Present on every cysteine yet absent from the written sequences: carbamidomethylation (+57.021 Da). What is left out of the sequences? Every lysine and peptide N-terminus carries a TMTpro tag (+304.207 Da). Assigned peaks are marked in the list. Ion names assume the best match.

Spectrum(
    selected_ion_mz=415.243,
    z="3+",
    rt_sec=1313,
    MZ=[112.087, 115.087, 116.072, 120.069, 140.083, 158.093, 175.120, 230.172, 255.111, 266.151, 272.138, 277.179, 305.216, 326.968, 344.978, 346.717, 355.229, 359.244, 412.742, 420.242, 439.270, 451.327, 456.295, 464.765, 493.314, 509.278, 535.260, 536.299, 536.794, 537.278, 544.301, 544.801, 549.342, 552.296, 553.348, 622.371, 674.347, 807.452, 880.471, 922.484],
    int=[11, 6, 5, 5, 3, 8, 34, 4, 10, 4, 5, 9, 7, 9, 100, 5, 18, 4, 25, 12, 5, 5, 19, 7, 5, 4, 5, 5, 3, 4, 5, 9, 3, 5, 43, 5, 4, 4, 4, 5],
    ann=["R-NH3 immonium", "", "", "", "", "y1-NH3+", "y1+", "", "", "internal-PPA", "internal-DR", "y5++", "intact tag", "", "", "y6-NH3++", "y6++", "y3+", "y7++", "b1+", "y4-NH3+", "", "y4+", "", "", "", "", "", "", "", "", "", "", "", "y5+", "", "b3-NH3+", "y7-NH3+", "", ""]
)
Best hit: DDRPPALR, probability 0.99
Theoretical neutral mass: 1242.7005 Da; Matched intensity: 50%; Backbone bonds with an ion: 6 of 7; Residues the ladder does not order: A6-L7

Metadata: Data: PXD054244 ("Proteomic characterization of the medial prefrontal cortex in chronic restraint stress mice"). organism=Mus musculus. Conditions of this sample: material: medial prefrontal cortex. Peptides were produced with trypsin as the protease. Acquisition instrument: Orbitrap Fusion Lumos.